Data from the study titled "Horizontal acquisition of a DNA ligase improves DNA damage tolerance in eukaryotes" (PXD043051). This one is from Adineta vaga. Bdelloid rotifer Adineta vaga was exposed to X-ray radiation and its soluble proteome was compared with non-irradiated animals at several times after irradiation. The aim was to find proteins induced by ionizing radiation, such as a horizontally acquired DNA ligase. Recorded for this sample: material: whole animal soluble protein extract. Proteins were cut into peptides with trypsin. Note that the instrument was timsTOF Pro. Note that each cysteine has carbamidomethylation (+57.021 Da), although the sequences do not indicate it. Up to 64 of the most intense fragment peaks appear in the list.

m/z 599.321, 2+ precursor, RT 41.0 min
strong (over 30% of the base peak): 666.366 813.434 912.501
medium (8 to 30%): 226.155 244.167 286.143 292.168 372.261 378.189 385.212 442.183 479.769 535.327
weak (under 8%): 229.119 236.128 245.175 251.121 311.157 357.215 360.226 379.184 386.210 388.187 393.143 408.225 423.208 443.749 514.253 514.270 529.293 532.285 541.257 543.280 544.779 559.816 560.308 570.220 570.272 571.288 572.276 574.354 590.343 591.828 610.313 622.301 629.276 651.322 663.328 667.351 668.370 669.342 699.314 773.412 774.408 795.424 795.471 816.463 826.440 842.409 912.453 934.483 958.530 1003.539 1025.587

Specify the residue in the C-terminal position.
K (lysine).

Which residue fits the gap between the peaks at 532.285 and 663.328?
The peaks are 131.043 apart, matching methionine (M) with residue mass 131.040.

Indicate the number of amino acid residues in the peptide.
Residues: 10.

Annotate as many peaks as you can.
813.43 is y6+, 666.37 is y5+, 912.50 is y7+, 372.26 is y3+, 378.19 is int(VFM), 292.17 is int(YK), 535.33 is y4+, 244.17 is y2+, 442.18 is int(FMY), 385.21 is b4+, 286.14 is b3+, 226.16 is y2-H2O+, 1025.59 is y8+, 357.22 is a4+, 514.27 is b5-H2O+, 532.29 is b5+, 423.21 is int(MYK), 663.33 is b6+, 229.12 is int(DI)

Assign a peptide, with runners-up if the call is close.
GDIVFMYKPK - 99%

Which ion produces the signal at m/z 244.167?
Peak at m/z 244.167, assigned y2+: the last 2 residues (PK), charge 1+.